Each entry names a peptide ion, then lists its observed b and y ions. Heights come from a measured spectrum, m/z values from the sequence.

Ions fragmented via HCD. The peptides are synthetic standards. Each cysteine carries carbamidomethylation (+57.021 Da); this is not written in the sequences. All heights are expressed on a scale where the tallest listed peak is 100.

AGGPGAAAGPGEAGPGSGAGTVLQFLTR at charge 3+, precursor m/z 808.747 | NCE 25
777.462|100 "y6"
1034.599|59 "y9"
553.273|53 "b8"
411.199|45 "b6"
702.386|44 "y14^2+"
664.378|43 "y5"
1021.470|43 "b14"
482.236|37 "b7"
276.167|34 "y2"
536.319|32 "y4"
876.530|31 "y7"
936.484|31 "y20^2+"
964.448|30 "b13"
610.294|25 "b9"
730.896|25 "y15^2+"
1162.658|23 "y11"
893.411|21 "b12"
977.578|19 "y8"
907.973|18 "y19^2+"
1105.636|16 "y10"
389.251|13 "y3"
175.119|11 "y1"
972.003|11 "y21^2+"
1007.521|10 "y22^2+"
340.162|8 "b5"
766.415|7 "y16^2+"
1262.576|7 "b17"
1175.544|6 "b16"
1249.690|6 "y12"
1390.635|6 "b19"
764.369|5 "b11"
283.140|4 "b4"
517.803|4 "y9^2+"
1306.711|4 "y13"
1403.764|4 "y14"
438.769|3 "y7^2+"
489.293|3 "y8^2+"
553.322|3 "y10^2+"
581.833|3 "y11^2+"
1319.597|3 "b18"
1460.786|3 "y15"
186.087|2 "b3"
625.349|2 "y12^2+"
707.347|2 "b10"
1647.772|2 "b22"
332.692|1 "y5^2+"
1447.656|1 "b20"
1548.704|1 "b21"

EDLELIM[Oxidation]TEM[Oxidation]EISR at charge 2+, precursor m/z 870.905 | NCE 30
1028.439|100 "y8"
1141.523|61 "y9"
881.403|55 "y7"
358.161|44 "b3"
487.203|42 "b4"
245.077|36 "b2"
600.288|36 "b5"
1254.607|32 "y10"
262.151|23 "y2"
780.356|21 "y6"
651.313|16 "y5"
375.235|9 "y3"
1383.649|9 "y11"
175.119|8 "y1"
713.372|8 "b6"
504.278|7 "y4"
514.723|7 "y8^2+"
571.265|6 "y9^2+"
441.205|5 "y7^2+"
627.807|3 "y10^2+"

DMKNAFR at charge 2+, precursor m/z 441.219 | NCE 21
383.705|100 "y6^2+"
318.185|46 "y5^2+"
507.267|46 "y4"
635.362|31 "y5"
393.224|8 "y3"

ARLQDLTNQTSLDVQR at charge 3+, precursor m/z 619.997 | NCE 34
717.389|100 "y6"
584.315|87 "b5"
517.273|67 "y4"
818.437|59 "y7"
402.246|50 "y3"
630.357|46 "y5"
697.399|46 "b6"
798.447|36 "b7"
912.490|31 "b8"
175.119|29 "y1"
469.288|17 "b4"
399.727|13 "b7^2+"
303.178|12 "y2"
456.749|9 "b8^2+"
946.495|9 "y8"
1040.548|8 "b9"
520.778|7 "b9^2+"
228.146|6 "b2"
292.661|6 "b5^2+"
815.923|5 "y14^2+"
1060.538|5 "y9"
341.230|4 "b3"
571.302|3 "b10^2+"
349.203|2 "b6^2+"

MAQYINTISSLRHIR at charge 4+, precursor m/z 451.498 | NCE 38
434.759|100 "y7^2+"
331.143|56 "b3"
175.119|55 "y1"
598.847|38 "y10^2+"
491.301|35 "y8^2+"
541.825|33 "y9^2+"
425.262|22 "y3"
494.207|18 "b4"
203.085|13 "b2"
288.203|9 "y2"
391.243|9 "y6^2+"
347.727|6 "y5^2+"
868.511|5 "y7"
655.389|4 "y11^2+"
736.920|4 "y12^2+"
213.135|2 "y3^2+"
291.185|2 "y4^2+"
607.291|2 "b5"

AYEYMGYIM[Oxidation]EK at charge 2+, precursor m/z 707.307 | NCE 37
235.108|100 "b2"
423.191|59 "y3"
364.150|33 "b3"
756.360|33 "y6"
536.275|24 "y4"
887.400|17 "y7"
276.155|15 "y2"
147.113|11 "y1"
699.338|7 "y5"
1050.464|7 "y8"
1179.506|2 "y9"

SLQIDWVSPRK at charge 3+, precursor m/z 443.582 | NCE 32
487.299|100 "y4"
586.367|57 "y5"
887.473|45 "y7"
772.446|31 "y6"
400.267|23 "y3"
201.123|22 "b2"
444.240|12 "y7^2+"
386.727|11 "y6^2+"
500.782|9 "y8^2+"
329.182|5 "b3"
564.812|5 "y9^2+"
557.293|4 "b5"
1000.557|4 "y8"
244.153|3 "y4^2+"
147.113|2 "y1"
303.214|2 "y2"
293.687|1 "y5^2+"

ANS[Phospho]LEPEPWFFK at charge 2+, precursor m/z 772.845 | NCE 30
950.477|100 "y7"
724.382|36 "y5"
1079.520|18 "y8"
186.087|10 "b2"
294.181|9 "y2"
595.212|8 "b5"
353.086|7 "b3"
441.250|7 "y3"
475.742|7 "y7^2+"
147.113|5 "y1"
1192.604|5 "y9"
853.424|3 "y6"

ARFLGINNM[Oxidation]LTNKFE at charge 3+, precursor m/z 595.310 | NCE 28
517.266|100 "b9^2+"
638.314|77 "y5"
148.060|70 "y1"
658.404|55 "b6"
443.748|53 "b8^2+"
545.319|46 "b5"
295.129|42 "y2"
751.398|42 "y6"
772.446|36 "b7"
488.298|30 "b4"
537.267|30 "y4"
423.224|26 "y3"
886.489|25 "b8"
818.935|19 "b14^2+"
1033.525|12 "b9"
506.742|10 "y8^2+"
449.721|9 "y7^2+"
386.727|7 "b7^2+"
745.401|7 "b13^2+"
898.434|7 "y7"
228.146|6 "b2"
620.306|6 "y10^2+"
624.332|6 "b11^2+"
375.214|5 "b3"
376.203|5 "y6^2+"
319.661|4 "y5^2+"
329.705|4 "b6^2+"
563.763|4 "y9^2+"
573.808|4 "b10^2+"
1012.477|4 "y8"
1146.609|4 "b10"
1247.656|4 "b11"
681.353|3 "b12^2+"
1361.699|3 "b12"
273.163|2 "b5^2+"
1126.520|2 "y9"

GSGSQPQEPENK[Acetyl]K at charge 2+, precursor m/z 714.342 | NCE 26
1011.511|100 "y8"
657.357|38 "y5"
417.173|20 "b5"
506.259|19 "y8^2+"
771.327|11 "b8"
786.399|8 "y6"
289.114|5 "b4"
147.113|3 "y1"
317.218|3 "y2"
431.261|3 "y3"
570.288|3 "y9^2+"
914.458|3 "y7"
1281.571|2 "b12"
145.061|1 "b2"
613.804|1 "y10^2+"
997.422|1 "b10"
1139.569|1 "y9"